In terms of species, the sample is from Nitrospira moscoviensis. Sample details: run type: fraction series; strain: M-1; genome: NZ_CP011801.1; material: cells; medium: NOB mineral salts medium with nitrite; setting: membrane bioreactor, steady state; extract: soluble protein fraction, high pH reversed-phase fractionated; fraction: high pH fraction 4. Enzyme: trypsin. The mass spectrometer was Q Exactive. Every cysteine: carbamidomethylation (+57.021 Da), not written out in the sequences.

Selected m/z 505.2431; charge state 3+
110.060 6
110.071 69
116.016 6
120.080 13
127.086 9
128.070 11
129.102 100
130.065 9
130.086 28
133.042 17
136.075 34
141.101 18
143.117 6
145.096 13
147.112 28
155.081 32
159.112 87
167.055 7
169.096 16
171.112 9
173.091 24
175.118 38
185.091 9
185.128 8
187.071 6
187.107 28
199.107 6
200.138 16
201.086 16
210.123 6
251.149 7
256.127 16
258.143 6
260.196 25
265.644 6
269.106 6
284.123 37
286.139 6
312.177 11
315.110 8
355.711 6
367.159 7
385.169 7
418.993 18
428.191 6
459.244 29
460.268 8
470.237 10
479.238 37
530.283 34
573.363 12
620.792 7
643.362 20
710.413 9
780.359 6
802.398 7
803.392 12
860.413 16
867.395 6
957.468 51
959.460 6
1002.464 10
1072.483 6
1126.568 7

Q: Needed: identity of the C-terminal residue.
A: Arginine, R.

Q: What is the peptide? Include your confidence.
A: ATTPADPGCLAFHR (very high)

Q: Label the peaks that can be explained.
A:
- y1, 175.118
- y2, 312.177
- y3, 459.244
- y4, 530.283
- y4²⁺, 265.644
- y5, 643.362
- y6, 803.392
- y7, 860.413
- y8, 957.468
- y8²⁺, 479.238
- y9, 1072.483
- y11²⁺, 620.792
- b2, 173.091
- b2-H2O, 155.081
- b3-H2O, 256.127
- a2, 145.096
- internal PAD, 284.123
- internal PGC, 315.110
- internal TPAD, 385.169
- internal PGCL, 428.191
- H immonium, 110.071
- F immonium, 120.080
- C(cam) immonium, 133.042

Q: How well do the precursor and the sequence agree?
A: theoretical_mz=505.2454; error=-4.5 ppm.